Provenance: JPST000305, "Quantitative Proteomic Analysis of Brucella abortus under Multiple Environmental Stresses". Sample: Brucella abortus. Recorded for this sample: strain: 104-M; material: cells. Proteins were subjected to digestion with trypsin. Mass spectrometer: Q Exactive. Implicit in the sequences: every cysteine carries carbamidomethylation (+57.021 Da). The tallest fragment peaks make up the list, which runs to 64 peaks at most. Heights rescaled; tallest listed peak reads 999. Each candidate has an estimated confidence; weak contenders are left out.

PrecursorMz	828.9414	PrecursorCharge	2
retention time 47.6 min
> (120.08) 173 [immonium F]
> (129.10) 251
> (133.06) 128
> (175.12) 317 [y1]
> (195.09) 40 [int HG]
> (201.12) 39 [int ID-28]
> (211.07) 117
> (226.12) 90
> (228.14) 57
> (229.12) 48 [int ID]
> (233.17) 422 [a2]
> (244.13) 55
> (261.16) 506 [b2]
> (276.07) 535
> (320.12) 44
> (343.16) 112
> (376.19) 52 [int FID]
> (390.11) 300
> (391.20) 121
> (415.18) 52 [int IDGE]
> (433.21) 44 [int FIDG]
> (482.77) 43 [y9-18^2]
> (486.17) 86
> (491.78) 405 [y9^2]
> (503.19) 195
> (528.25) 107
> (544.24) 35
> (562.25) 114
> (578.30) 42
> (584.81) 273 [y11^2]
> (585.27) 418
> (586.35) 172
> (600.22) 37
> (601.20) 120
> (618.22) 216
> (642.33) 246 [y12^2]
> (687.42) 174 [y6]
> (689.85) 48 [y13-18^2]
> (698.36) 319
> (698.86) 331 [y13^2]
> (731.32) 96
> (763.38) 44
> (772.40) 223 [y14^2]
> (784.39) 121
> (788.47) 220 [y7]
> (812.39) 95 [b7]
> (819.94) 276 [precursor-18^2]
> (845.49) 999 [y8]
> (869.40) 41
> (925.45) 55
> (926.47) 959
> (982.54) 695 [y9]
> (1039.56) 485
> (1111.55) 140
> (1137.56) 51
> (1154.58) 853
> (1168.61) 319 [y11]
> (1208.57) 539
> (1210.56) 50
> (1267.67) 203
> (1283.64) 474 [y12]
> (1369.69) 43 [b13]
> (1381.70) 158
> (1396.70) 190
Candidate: IFIDGEHGTTGLQIR
Confidence: very high, 99%
Next best: n/a
Error: +3.1 ppm
Bond coverage: 10 of 14
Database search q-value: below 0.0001
Source protein: N-acetyl-gamma-glutamyl-phosphate reductase (argC, Q57DW4)
Residues: 5-19
Measured neutral mass: 1655.868 Da
Order not fixed by the main ion series: G5-E6, T10-Q13
Another precursor seems to contribute: DCNLDIVELGHSER (2+, m/z 828.89): 276.07: b2, 390.11: b3, 391.20: y3, 503.19: b4, 528.25: y4, 585.27: y5, 618.22: b5, 698.36: y6, 926.47: y8, 1039.56: y9, 1154.58: y10, 1267.67: y11, 1381.70: y12